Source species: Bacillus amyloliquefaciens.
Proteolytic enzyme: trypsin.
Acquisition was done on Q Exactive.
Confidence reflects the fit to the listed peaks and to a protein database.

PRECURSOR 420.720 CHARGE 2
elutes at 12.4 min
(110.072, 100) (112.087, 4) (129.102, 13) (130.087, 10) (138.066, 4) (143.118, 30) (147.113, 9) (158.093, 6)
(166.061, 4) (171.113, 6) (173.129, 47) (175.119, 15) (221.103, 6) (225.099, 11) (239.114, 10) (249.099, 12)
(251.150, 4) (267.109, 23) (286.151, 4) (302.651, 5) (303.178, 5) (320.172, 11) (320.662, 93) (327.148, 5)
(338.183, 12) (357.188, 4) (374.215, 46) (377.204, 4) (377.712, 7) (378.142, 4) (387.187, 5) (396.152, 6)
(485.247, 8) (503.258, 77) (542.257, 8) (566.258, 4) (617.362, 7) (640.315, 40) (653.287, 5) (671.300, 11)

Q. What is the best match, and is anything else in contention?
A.
* SLHEAGAR: almost certain

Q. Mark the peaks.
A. Imm-H = 110.072, Imm-R-17 = 112.087, y1-17 = 158.093, a2 = 173.129, y1 = 175.119, int. HE-28 = 239.114, int. HE-18 = 249.099, int. LH = 251.150, int. HE = 267.109, y3-17 = 286.151, y3 = 303.178, b3-18 = 320.172, y6(2+) = 320.662, b3 = 338.183, y4-17 = 357.188, y4 = 374.215, y7(2+) = 377.204, y5-18 = 485.247, y5 = 503.258, y6 = 640.315

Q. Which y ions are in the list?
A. y1, y3, y4, y5, y6 and y7.

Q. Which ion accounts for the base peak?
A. The ion at m/z 110.072 is Imm-H, corresponding to the immonium ion of histidine.